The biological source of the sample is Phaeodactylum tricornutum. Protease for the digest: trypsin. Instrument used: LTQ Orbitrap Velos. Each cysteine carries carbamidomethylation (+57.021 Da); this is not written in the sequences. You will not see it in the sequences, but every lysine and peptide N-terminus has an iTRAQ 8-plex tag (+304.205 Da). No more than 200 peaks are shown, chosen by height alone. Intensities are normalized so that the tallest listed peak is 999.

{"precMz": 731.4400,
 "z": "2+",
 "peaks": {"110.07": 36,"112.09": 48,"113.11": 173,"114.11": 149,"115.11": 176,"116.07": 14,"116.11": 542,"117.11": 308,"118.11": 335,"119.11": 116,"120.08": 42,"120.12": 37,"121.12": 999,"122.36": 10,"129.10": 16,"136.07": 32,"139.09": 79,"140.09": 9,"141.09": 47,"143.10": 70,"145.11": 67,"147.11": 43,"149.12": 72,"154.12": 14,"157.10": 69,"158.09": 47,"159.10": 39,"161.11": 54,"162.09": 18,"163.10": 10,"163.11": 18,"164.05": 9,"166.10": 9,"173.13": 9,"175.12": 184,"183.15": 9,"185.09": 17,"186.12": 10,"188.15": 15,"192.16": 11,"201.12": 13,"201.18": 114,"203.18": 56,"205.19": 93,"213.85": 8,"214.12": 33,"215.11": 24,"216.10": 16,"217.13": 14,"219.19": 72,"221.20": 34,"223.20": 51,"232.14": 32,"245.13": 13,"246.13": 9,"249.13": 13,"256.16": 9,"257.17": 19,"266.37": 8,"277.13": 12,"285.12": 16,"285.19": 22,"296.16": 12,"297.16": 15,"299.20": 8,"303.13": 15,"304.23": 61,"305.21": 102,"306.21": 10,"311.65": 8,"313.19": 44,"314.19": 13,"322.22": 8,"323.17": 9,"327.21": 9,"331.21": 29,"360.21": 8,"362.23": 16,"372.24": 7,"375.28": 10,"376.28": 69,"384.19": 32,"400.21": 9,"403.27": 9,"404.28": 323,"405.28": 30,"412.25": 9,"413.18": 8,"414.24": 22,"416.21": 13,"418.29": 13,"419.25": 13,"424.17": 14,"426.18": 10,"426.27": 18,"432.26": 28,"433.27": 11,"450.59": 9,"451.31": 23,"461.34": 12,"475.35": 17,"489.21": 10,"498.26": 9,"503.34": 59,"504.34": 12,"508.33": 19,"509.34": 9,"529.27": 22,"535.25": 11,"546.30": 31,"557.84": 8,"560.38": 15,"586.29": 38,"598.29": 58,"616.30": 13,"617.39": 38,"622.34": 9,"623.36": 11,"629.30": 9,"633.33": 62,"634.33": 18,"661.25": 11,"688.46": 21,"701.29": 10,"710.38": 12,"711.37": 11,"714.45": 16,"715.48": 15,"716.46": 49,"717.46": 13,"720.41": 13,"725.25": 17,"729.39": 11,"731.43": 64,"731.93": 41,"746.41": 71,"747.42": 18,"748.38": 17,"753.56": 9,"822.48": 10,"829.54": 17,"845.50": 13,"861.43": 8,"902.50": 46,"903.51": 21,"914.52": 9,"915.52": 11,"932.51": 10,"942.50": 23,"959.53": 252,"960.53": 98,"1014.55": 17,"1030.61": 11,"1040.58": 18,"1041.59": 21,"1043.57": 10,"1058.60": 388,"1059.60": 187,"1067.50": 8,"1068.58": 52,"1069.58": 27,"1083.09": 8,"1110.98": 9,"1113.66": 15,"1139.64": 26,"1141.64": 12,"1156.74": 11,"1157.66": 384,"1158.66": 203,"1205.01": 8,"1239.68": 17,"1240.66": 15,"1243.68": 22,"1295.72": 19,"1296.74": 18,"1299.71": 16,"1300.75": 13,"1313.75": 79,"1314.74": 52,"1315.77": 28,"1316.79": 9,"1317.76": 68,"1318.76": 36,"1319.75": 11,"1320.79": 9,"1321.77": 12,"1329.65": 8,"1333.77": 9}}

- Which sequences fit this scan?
  1) VVGGVLSNTVGR (firm)

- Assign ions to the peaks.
  175.12 y1; 232.14 y2; 331.21 y3; 432.26 y4; 546.30 y5; 633.33 y6; 746.41 y7; 902.50 y9; 959.53 y10; 1058.60 y11; 404.28 b1; 503.34 b2; 560.38 b3; 617.39 b4; 716.46 b5; 829.54 b6; 1030.61 b8; 158.09 y1-NH3; 215.11 y2-NH3; 414.24 y4-H2O; 529.27 y5-NH3; 616.30 y6-NH3; 729.39 y7-NH3; 942.50 y10-NH3; 1040.58 y11-H2O; 1113.66 b9-H2O; 376.28 a1; 475.35 a2; 688.46 a5; 129.10 VG-CO internal; 157.10 VG internal; 201.12 LS internal; 214.12 VGG internal; 216.10 NT internal; 285.12 SNT-H2O internal; 303.13 SNT internal; 313.19 VGGV internal; 416.21 LSNT internal; 112.09 imm(R-NH3); 113.11 reporter ion; 114.11 reporter ion; 115.11 reporter ion; 116.11 reporter ion; 117.11 reporter ion; 118.11 reporter ion; 119.11 reporter ion; 120.12 reporter ion; 121.12 reporter ion; 314.19 VGGV internal 13C; 405.28 b1 13C; 504.34 b2 13C; 634.33 y6 13C; 717.46 b5 13C; 747.42 y7 13C; 903.51 y9 13C; 960.53 y10 13C; 1041.59 y11-H2O 13C; 1059.60 y11 13C

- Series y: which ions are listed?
  y1, y2, y3, y4, y5, y6, y7, y9, y10 and y11.